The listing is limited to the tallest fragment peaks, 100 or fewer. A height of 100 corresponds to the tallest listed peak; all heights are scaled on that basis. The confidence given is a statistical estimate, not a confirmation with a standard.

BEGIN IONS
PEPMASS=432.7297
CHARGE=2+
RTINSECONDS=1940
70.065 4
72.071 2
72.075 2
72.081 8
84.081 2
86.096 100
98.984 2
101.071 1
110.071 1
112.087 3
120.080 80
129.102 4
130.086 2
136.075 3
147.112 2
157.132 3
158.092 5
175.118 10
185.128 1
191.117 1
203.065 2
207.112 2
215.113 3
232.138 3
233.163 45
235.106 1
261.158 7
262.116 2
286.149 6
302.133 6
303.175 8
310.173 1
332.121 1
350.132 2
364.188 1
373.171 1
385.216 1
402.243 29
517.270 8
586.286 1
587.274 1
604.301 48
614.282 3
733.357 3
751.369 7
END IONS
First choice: LFSDVAGR 0.99
Mods: none
Theoretical neutral mass: 863.4501 Da
Share of listed intensity explained: 91%
Bonds covered: 7 of 7
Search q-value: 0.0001
Taxon: Nitrospira moscoviensis
Observed mass: 863.445 Da
Residues whose order the peaks leave open: none
Fragment ions: 175.118 (y1), 232.138 (y2), 303.175 (y3), 402.243 (y4), 517.270 (y5), 604.301 (y6), 751.369 (y7), 261.158 (b2), 158.092 (y1-NH3), 215.113 (y2-NH3), 286.149 (y3-NH3), 385.216 (y4-NH3), 586.286 (y6-H2O), 587.274 (y6-NH3), 733.357 (y7-H2O), 233.163 (a2), 203.065 (int. SD), 207.112 (int. FS-CO), 235.106 (int. FS), 302.133 (int. SDV), 332.121 (int. FSD-H2O), 350.132 (int. FSD), 373.171 (int. SDVA), 72.081 (V immonium), 86.096 (L/I immonium), 112.087 (R-NH3 immonium), 120.080 (F immonium)

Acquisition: The sample was taken from Nitrospira moscoviensis. Recorded for this sample: run type: fraction series; strain: M-1; genome: NZ_CP011801.1; material: cells; medium: NOB mineral salts medium with nitrite; setting: membrane bioreactor, steady state; extract: soluble protein fraction, high pH reversed-phase fractionated; fraction: high pH fraction 4. Enzymatic digestion was performed using trypsin. Acquisition instrument: Q Exactive.